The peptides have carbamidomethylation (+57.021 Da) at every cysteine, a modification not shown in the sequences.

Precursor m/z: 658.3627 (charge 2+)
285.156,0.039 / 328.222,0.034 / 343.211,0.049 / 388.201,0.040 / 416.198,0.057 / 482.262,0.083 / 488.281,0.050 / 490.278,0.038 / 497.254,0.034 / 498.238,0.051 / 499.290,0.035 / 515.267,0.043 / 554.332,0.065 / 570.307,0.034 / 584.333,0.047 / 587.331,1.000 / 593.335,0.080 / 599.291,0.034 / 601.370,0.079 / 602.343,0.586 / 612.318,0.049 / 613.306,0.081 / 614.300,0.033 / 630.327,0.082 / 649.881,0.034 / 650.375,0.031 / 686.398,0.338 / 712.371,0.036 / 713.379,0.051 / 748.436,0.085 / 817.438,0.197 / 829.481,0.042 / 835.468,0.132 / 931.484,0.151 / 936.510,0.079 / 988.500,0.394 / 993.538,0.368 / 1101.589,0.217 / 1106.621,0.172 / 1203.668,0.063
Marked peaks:
y_3	343.211
y_4	490.278
y_5	587.331
y_6	686.398
y_7	817.438
y_8	931.484
y_9	988.500
y_10	1101.589
b_3	328.222
b_5	499.290
b_6	630.327
y_5-NH3	570.307
b_5-NH3	482.262
b_6-H2O	612.318
b_6-NH3	613.306
b_7-NH3	712.371
LGN internal	285.156
LGNM internal	416.198
First choice: TLLGNMVPFPAR - secure
Modified residues: none | Chemical formula: C60H98N16O15S | Monoisotopic mass: 1314.7118 Da | Bonds covered: 8 of 11

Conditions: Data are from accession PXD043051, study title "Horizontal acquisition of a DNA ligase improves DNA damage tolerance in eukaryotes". The sample comes from Adineta vaga. The digestion used trypsin. Recorded on timsTOF Pro.